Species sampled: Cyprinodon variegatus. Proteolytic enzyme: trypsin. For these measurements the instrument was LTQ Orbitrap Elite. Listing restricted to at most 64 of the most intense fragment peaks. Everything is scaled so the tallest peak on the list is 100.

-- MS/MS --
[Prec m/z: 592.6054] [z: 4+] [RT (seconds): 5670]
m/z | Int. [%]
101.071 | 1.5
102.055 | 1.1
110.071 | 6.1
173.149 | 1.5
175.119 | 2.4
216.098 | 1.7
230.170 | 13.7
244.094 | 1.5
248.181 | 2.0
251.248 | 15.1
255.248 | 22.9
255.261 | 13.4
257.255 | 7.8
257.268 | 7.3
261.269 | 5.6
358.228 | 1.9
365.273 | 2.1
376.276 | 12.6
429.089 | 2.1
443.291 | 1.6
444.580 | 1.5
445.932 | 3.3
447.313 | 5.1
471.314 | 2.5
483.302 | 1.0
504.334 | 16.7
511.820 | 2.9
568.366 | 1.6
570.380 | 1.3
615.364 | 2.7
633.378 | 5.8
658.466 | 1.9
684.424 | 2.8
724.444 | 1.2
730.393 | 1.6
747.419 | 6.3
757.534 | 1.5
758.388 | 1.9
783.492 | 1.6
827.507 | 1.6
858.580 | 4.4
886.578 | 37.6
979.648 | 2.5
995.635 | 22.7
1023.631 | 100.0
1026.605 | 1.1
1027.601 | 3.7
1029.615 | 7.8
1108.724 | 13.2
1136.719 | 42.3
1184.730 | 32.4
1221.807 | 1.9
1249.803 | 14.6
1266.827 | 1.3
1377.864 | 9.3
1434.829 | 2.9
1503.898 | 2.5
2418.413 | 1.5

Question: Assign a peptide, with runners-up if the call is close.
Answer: (tmt)-AK(tmt)VEHLIQSGVNEGAK(tmt) (firm, 99%)

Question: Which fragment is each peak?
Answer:
- b_5, 1023.631
- b_6, 1136.719
- b_4, 886.578
- a_5, 995.635
- y_3, 504.334
- b_7, 1249.803
- cleaved tag, 230.170
- a_6, 1108.724
- y_1, 376.276
- b_8, 1377.864
- y_5, 747.419
- H immonium, 110.071
- y_4, 633.378
- y_2, 447.313
- a_4, 858.580
- y_4-H2O, 615.364
- b_10-H2O, 1503.898
- b_2, 658.466
- a_7, 1221.807
- QS internal, 216.098
- y_5-NH3, 730.393
- NE internal, 244.094
- Q immonium, 101.071
- b_3, 757.534
- b_9-NH3++, 724.444
- E immonium, 102.055

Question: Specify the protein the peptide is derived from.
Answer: Methylmalonate-semialdehyde/malonate-semialdehyde dehydrogenase [acylating], mitochondrial (ALDH6A1, A0A3Q2D4R0), residues 311 to 326.

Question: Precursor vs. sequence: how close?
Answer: Calc. m/z 592.6045, error +1.5 ppm.